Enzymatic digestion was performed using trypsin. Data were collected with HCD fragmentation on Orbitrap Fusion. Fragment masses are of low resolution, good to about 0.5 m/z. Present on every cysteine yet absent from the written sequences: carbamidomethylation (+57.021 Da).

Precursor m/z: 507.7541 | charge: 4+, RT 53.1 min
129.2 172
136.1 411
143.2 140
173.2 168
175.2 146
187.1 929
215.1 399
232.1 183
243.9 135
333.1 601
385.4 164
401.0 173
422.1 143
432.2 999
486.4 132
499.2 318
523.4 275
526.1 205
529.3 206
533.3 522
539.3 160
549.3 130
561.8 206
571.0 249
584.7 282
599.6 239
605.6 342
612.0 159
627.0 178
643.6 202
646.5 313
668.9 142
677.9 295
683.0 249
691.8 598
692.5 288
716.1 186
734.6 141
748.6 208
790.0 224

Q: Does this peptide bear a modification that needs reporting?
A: None.

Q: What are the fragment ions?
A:
136.1,Imm-Y
175.2,y1
187.1,a2
215.1,b2
232.1,y2
333.1,y3
432.2,y4
499.2,b13³⁺
529.3,y14³⁺
533.3,y5
605.6,y16³⁺
612.0,b11²⁺
646.5,y6
683.0,b12-H2O²⁺
691.8,b12²⁺
748.6,b13²⁺
790.0,b14-H2O²⁺

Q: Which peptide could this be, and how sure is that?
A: TLLDHGYLHGDCLTVTGR
How sure: almost certain, 99%

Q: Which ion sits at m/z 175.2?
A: m/z 175.2 is labelled y1, which refers to the last residue (R), charge 1+.

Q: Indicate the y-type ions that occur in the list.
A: y1, y2, y3, y4, y5, y6, y14 and y16.

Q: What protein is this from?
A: Dihydroxy-acid dehydratase (ilvD, A0A1P8QVI2), residues 336 to 353.